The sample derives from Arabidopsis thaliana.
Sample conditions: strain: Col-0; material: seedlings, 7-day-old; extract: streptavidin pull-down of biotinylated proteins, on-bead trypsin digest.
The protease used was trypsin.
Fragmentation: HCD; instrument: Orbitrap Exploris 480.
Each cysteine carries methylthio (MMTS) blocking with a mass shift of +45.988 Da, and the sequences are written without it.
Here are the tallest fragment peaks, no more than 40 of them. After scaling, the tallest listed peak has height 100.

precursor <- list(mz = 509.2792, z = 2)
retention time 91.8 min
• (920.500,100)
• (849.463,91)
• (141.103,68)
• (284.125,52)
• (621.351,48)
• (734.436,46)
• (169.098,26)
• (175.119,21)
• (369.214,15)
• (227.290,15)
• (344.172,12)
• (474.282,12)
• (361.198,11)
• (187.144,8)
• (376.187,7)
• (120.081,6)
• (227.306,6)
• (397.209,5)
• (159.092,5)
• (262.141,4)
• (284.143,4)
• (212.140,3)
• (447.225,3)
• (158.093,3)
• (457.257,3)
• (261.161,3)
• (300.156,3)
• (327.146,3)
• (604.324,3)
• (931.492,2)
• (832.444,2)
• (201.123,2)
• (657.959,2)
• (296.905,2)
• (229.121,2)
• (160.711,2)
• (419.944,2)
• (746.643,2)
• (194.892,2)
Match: PADIFLWR (99%)
Error: -0.5 ppm | Bonds covered: 7 of 7 | Residues whose order the peaks leave open: none
Fragment annotation: 120.081 [immonium F], 141.103 [a(2)], 158.093 [y(1)-NH3], 159.092 [immonium W], 169.098 [b(2)], 175.119 [y(1)], 261.161 [internal-IF], 284.125 [b(3)], 300.156 [internal-ADI], 344.172 [y(2)-NH3], 361.198 [y(2)], 369.214 [a(4)], 376.187 [internal-DIF], 397.209 [b(4)], 447.225 [internal-ADIF], 457.257 [y(3)-NH3], 474.282 [y(3)], 604.324 [y(4)-NH3], 621.351 [y(4)], 734.436 [y(5)], 832.444 [y(6)-NH3], 849.463 [y(6)], 920.500 [y(7)]